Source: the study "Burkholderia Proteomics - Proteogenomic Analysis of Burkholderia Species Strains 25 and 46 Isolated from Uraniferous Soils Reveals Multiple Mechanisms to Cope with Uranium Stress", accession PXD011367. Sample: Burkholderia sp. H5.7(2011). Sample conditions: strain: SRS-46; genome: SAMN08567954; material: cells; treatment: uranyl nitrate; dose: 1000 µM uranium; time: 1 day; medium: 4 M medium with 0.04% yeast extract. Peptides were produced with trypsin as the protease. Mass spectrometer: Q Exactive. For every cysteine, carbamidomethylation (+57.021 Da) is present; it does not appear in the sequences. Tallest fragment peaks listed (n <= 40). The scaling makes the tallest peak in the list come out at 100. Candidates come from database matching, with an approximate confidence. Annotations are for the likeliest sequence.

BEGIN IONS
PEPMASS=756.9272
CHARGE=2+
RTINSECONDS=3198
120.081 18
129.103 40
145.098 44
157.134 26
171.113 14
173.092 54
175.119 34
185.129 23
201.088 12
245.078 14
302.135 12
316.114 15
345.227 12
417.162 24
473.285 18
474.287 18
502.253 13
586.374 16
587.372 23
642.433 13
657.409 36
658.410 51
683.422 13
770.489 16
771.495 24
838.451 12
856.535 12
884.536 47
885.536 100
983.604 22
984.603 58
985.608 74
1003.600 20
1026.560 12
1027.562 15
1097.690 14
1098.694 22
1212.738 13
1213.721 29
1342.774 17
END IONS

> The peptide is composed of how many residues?
Length: 14 residues.

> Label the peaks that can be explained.
a2: 145.10
b2: 173.09
y1: 175.12
b3: 302.14
int AED: 316.11
y3: 345.23
b4: 417.16
y4: 473.29
y5: 586.37
y6: 657.41
y7: 770.49
y8: 884.54
y9: 983.60

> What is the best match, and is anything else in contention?
TAEDLVNLAIQAVR [confident, 99%]

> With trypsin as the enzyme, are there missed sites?
No site was missed.

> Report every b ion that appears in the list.
b2, b3 and b4.

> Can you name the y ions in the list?
y1, y3, y4, y5, y6, y7, y8 and y9.

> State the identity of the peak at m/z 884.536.
The ion y8 gives the peak at m/z 884.536; it corresponds to the last 8 residues (NLAIQAVR), charge 1+.